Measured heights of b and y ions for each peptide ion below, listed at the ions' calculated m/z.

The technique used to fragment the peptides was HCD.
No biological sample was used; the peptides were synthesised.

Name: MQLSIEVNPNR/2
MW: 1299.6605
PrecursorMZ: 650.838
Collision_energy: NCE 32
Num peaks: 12
175.119 5 y1
260.106 83 b2
373.190 15 b3
386.215 17 y3
460.222 4 b4
500.258 18 y4
599.326 27 y5
728.369 48 y6
841.453 31 y7
928.485 91 y8
1041.569 100 y9
1169.627 4 y10

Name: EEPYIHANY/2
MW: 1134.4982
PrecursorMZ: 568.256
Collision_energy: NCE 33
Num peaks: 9
182.081 47 y1
259.092 39 b2
296.124 13 y2
367.161 6 y3
439.214 100 y7^2
504.220 86 y4
617.304 38 y5
780.367 43 y6
877.420 92 y7

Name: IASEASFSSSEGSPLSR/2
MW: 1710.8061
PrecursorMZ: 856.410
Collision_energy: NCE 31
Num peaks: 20
175.119 9 y1
185.128 29 b2
262.151 9 y2
272.160 15 b3
375.235 2 y3
401.203 11 b4
472.288 40 y4
559.320 8 y5
616.341 41 y6
706.341 2 b7
745.384 17 y7
832.416 33 y8
919.448 49 y9
1006.480 100 y10
1153.548 53 y11
1240.580 78 y12
1311.618 38 y13
1440.660 7 y14
1527.692 15 y15
1598.729 3 y16

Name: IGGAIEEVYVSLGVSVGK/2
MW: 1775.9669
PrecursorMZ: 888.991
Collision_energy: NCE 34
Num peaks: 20
147.113 5 y1
171.113 13 b2
204.134 36 y2
228.134 54 b3
299.171 100 b4
303.203 18 y3
390.235 61 y4
412.255 9 b5
489.303 12 y5
546.325 55 y6
659.409 28 y7
670.341 15 b7
746.441 69 y8
769.409 4 b8
845.509 37 y9
1008.572 74 y10
1107.641 31 y11
1236.683 32 y12
1365.726 44 y13
1478.810 12 y14

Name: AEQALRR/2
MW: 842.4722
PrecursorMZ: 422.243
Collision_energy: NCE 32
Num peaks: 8
175.119 92 y1
201.087 40 b2
322.204 100 y5^2
329.146 18 b3
386.725 31 y6^2
515.341 12 y4
643.400 16 y5
669.368 31 b6

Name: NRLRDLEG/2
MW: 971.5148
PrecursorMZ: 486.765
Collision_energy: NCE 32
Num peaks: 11
205.082 5 y2
270.672 6 b4^2
271.151 6 b2
318.166 1 y3
328.185 100 b5^2
384.235 3 b3
384.727 5 b6^2
429.743 3 y7^2
449.249 23 b7^2
589.294 5 y5
702.378 19 y6

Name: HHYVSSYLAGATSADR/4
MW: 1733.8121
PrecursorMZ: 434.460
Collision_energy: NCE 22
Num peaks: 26
175.119 18 y1
219.598 5 b3^2
224.611 7 y4^2
269.132 21 b4^2
275.125 34 b2
290.146 15 y2
312.648 17 b5^2
353.507 6 b9^3
356.164 4 b6^2
361.183 45 y3
372.514 6 b10^3
437.696 40 b7^2
438.188 50 b3
448.215 100 y4
494.238 53 b8^2
529.756 33 b9^2
537.257 18 b4
549.263 84 y5
558.267 59 b10^2
593.786 10 b11^2
624.289 5 b5
677.321 35 y7
711.321 16 b6
748.358 9 y8
874.384 47 b7
987.468 7 b8

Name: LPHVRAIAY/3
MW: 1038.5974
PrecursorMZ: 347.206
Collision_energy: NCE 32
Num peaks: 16
182.081 100 y1
211.144 14 b2
253.118 10 y2
302.190 23 b5^2
337.708 91 b6^2
348.203 6 b3
394.250 11 b7^2
415.238 7 y7^2
429.769 3 b8^2
463.764 2 y8^2
593.341 3 y5
603.373 10 b5
674.410 47 b6
692.409 16 y6
787.494 7 b7
829.468 11 y7

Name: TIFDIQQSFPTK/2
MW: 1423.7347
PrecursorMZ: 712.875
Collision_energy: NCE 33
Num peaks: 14
147.113 16 y1
215.139 71 b2
248.160 12 y2
345.213 98 y3
362.207 3 b3
477.234 20 b4
492.282 30 y4
579.314 27 y5
590.318 3 b5
707.372 25 y6
835.431 42 y7
948.515 36 y8
1063.542 45 y9
1210.610 100 y10

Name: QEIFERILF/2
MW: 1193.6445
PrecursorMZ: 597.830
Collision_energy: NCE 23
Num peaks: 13
166.086 61 y1
258.108 49 b2
279.170 38 y2
371.193 25 b3
412.737 14 y6^2
458.748 26 b7^2
469.279 12 y7^2
515.290 39 b8^2
548.355 21 y4
677.398 50 y5
824.466 100 y6
916.489 22 b7
937.551 91 y7

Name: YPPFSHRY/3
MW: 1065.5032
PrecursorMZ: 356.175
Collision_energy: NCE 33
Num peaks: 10
182.081 58 y1
281.640 14 y4^2
338.182 10 y2
355.174 9 y5^2
403.701 37 y6^2
452.227 8 y7^2
475.241 13 y3
562.273 100 y4
709.342 95 y5
806.394 53 y6

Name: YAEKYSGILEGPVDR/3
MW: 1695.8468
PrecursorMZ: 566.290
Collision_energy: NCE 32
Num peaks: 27
175.119 19 y1
235.108 8 b2
243.637 15 y4^2
272.148 5 y5^2
290.146 12 y2
364.150 3 b3
389.214 9 y3
393.211 5 y7^2
400.185 1 b7^2
456.727 1 b8^2
486.267 33 y4
492.245 4 b4
513.269 1 b9^2
543.289 100 y5
655.309 8 b5
667.359 2 y12^2
672.331 67 y6
731.880 2 y13^2
742.341 2 b6
767.399 2 y14^2
785.415 24 y7
799.362 23 b7
912.446 42 b8
955.521 2 y9
1025.530 6 b9
1042.553 3 y10
1205.616 2 y11

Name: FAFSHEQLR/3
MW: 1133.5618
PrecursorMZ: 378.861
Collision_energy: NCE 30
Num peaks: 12
175.119 25 y1
219.113 23 b2
288.203 8 y2
341.685 100 y5^2
385.201 75 y6^2
416.262 28 y3
458.735 35 y7^2
494.254 24 y8^2
545.304 87 y4
682.363 42 y5
769.395 62 y6
916.464 3 y7